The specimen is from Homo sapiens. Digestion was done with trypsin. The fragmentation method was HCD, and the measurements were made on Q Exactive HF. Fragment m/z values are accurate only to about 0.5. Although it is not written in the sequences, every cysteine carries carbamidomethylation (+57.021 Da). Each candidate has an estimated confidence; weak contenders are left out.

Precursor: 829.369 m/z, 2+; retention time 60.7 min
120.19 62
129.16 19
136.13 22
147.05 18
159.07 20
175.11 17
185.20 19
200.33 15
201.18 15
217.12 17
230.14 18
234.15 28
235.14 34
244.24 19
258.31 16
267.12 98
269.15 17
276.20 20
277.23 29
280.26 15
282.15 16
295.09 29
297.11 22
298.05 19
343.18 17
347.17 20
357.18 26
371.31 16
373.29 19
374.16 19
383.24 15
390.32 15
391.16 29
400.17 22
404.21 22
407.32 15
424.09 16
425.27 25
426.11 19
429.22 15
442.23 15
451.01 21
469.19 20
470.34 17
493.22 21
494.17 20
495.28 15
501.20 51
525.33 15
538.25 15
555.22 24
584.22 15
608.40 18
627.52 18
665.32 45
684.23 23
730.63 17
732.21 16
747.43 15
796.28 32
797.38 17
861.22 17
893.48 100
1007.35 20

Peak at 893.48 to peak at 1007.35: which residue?
A gap of 113.87 fits asparagine (N), residue mass 114.04.

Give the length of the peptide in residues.
Its length is 14 residues.

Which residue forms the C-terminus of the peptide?
Lysine (K)

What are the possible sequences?
FFENLNPMGNSMEK
Match probability: 99%

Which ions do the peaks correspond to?
147.05 -> y1 | 267.12 -> a2 | 276.20 -> y2 | 295.09 -> b2 | 407.32 -> y3 | 424.09 -> b3 | 494.17 -> y4 | 538.25 -> b4 | 608.40 -> y5 | 665.32 -> y6 | 747.43 -> b6-H2O | 796.28 -> y7 | 797.38 -> y7 isotope | 893.48 -> y8 | 1007.35 -> y9

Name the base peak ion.
m/z 893.48 is identified as y8, representing the last 8 residues (PMGNSMEK), charge 1+.